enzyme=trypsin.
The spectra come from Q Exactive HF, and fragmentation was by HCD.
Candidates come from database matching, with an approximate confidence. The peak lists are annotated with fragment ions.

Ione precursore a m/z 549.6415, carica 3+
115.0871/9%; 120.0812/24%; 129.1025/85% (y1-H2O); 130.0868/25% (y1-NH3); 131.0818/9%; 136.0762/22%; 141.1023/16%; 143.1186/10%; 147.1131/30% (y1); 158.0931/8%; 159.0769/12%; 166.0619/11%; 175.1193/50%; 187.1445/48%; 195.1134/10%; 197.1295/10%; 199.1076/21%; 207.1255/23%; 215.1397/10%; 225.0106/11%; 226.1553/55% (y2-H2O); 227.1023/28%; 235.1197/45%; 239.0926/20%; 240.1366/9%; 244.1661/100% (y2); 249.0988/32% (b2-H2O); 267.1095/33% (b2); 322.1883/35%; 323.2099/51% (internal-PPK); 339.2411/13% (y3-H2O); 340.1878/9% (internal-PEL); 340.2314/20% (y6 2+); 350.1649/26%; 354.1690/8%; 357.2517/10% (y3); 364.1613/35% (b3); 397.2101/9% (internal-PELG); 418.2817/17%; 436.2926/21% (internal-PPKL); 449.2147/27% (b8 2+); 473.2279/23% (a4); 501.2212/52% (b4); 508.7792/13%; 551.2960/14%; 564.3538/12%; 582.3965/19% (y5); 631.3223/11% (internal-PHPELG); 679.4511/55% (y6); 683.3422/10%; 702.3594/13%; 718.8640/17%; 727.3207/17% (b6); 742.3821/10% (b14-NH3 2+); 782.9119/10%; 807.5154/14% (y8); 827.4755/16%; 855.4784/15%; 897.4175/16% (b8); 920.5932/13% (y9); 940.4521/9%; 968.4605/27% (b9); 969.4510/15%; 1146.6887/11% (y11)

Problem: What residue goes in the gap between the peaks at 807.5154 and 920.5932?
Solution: It works out to 113.0778, which fits leucine or isoleucine (L/I) (residue mass 113.0841).

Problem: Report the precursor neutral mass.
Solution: With 1.00728 as the proton mass, (m/z − 1.00728) × 3 = 1645.903 Da.

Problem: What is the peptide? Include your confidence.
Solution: {"(ac)-SHPHPELGAPPKLPK": "99%"}